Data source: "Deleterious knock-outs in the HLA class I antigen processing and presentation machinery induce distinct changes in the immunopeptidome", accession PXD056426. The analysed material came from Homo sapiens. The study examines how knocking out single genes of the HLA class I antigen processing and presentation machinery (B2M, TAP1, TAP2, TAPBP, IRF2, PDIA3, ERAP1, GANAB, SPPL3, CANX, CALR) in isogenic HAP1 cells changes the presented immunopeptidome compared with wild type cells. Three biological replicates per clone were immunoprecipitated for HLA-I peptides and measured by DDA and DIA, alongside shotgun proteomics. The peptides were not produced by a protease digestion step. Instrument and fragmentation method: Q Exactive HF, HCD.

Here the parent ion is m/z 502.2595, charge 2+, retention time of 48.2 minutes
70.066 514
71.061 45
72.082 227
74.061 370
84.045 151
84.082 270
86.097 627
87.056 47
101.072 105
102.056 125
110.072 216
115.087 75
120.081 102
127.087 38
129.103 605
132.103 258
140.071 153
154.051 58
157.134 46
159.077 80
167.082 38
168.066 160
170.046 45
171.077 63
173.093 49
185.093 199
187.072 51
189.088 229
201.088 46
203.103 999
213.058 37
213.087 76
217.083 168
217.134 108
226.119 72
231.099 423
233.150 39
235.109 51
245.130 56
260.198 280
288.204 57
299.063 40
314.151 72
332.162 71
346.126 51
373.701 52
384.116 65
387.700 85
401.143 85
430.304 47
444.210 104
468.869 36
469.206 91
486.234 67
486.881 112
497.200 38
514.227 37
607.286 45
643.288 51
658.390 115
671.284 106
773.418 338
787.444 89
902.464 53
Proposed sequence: TEDGGNGIKL (0.99)
Modified residues: none
Bond coverage: 6 of 9
From protein: Tyrosine-protein kinase JAK1 (JAK1, P23458)
Protein positions: 945-954
Stretches of unproven order: G4-N6, G7-I8
Annotated peaks: y1 +L (132.103) | y2 +K (260.198) | y4 +GI (430.304) | y7 +GGN (658.390) | y8 +D (773.418) | y9 +E (902.464) | b2 +TE (231.099) | b3 +D (346.126) | b2-18 (213.087) | a1 (74.061) | a2 (203.103) | E-18 immonium (84.045) | K-17 immonium (84.082) | L/I immonium (86.097) | N immonium (87.056) | E immonium (102.056)